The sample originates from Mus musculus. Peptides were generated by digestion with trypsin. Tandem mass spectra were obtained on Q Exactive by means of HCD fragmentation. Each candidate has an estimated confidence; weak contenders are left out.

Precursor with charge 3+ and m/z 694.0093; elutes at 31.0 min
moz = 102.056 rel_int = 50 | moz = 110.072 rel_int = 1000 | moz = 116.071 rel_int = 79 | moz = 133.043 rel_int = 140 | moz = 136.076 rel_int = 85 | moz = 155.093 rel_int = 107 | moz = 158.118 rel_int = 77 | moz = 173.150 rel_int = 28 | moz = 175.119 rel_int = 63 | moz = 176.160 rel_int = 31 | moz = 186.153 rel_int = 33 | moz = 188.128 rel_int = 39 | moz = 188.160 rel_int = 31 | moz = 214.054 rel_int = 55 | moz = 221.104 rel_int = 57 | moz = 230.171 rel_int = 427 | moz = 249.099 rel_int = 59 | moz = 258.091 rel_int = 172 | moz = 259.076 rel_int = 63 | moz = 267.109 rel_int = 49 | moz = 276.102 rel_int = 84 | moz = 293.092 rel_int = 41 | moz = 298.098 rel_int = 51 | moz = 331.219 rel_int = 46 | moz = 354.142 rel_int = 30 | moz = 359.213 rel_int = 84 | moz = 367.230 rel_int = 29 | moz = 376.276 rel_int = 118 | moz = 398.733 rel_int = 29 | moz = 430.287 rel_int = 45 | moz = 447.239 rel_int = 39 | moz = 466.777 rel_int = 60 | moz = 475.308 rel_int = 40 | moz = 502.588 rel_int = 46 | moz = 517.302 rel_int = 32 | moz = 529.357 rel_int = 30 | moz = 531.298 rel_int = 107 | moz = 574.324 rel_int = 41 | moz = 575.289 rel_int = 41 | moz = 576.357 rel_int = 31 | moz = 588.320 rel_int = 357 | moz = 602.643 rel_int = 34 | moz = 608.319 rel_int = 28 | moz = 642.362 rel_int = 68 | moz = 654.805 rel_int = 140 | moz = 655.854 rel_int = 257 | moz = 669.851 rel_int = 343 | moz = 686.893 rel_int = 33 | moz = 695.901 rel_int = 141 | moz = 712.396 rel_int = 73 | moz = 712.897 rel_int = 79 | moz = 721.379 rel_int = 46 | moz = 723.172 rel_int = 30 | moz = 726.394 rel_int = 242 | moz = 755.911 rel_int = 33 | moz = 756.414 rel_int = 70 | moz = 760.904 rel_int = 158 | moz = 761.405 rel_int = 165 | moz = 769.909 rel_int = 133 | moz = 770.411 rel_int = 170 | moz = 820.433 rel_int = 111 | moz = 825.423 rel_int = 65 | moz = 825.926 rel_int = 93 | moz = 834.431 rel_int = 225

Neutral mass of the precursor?
2079.006 Da, obtained as 3 × (m/z − 1.00728).

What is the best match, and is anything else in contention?
(+229.16)-ESEK(+229.16)ENYLSEHC(+57.02)P [99%]

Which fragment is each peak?
102.056 E immonium | 110.072 H immonium | 116.071 y1 | 133.043 C(cam) immonium | 136.076 Y immonium | 230.171 intact tag | 249.099 internal EH-H2O | 258.091 y2-H2O | 267.109 internal EH | 276.102 y2 | 298.098 internal HC(+57.02) | 331.219 a1 | 354.142 internal SEH | 359.213 b1 | 466.777 b4^2+ | 531.298 b5^2+ | 575.289 b3 | 588.320 b6^2+ | 669.851 b7^2+ | 726.394 b8^2+ | 760.904 b9-H2O^2+ | 761.405 b9-H2O^2+ 13C | 769.909 b9^2+ | 770.411 b9^2+ 13C | 825.423 b10-H2O^2+ | 825.926 b10-NH3^2+ | 834.431 b10^2+

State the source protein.
Troponin I, fast skeletal muscle (Tnni2, P13412), residues 38 to 50.

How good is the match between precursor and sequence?
Calculation gives m/z 694.0068, hence an error of +3.7 ppm.

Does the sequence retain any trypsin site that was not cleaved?
1: after K4.

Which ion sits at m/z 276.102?
Assignment for m/z 276.102: y2, i.e. the last 2 residues (CP), charge 1+.